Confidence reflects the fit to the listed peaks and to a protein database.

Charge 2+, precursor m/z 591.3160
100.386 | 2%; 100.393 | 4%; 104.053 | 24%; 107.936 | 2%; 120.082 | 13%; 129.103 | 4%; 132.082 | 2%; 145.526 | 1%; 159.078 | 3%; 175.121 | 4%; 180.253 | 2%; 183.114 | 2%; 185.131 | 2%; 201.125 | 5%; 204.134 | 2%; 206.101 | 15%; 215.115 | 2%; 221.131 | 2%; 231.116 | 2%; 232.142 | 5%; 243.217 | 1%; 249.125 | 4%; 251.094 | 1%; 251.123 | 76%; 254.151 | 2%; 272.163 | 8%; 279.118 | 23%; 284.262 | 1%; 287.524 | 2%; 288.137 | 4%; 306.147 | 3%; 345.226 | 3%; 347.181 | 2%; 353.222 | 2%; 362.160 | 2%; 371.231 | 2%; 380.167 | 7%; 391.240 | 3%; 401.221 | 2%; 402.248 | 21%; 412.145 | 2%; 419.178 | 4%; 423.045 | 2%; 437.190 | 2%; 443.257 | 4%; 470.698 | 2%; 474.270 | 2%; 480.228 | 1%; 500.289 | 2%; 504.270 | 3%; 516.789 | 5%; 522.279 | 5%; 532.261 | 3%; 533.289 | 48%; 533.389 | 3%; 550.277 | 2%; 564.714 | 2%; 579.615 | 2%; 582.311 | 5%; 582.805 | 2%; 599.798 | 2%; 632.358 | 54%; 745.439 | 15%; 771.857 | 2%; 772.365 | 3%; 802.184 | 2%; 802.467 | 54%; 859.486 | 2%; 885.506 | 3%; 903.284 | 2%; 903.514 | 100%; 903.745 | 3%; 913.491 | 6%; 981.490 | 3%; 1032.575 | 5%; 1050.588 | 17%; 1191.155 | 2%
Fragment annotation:
imm. M: 104.053
imm. F: 120.082
internal TG: 159.078
y(1): 175.121
y(2)-NH3: 215.115
internal FT-CO: 221.131
internal VM: 231.116
y(2): 232.142
internal FT: 249.125
a(2): 251.123
internal TGL-H2O: 254.151
internal TGL: 272.163
b(2): 279.118
internal VMG: 288.137
internal FTG: 306.147
y(3): 345.226
b(3)-H2O: 362.160
internal TGLV: 371.231
b(3): 380.167
internal GLVM: 401.221
y(4): 402.248
b(4)-H2O: 419.178
b(4): 437.190
y(9)-H2O^2: 443.257
y(10)-H2O^2: 516.789
a(5): 522.279
b(5)-H2O: 532.261
y(5): 533.289
b(5): 550.277
precursor-H2O^2: 582.311
precursor-NH3^2: 582.805
y(6): 632.358
y(7): 745.439
y(8): 802.467
y(9)-H2O: 885.506
y(9): 903.514
y(10)-H2O: 1032.575
y(10): 1050.588
First choice: MFTGLVMGLGR
Chance of being right: 99%
Competing matches: none
Modified residues: none | Chemical formula: C52H88N14O13S2 | Explained intensity: 84% | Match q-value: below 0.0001 | Precursor neutral mass: 1180.617 Da | Order taken from the database: none

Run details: The protein sample was treated with trypsin for digestion. Fragmentation was carried out by HCD, with Orbitrap Exploris 480 as the instrument.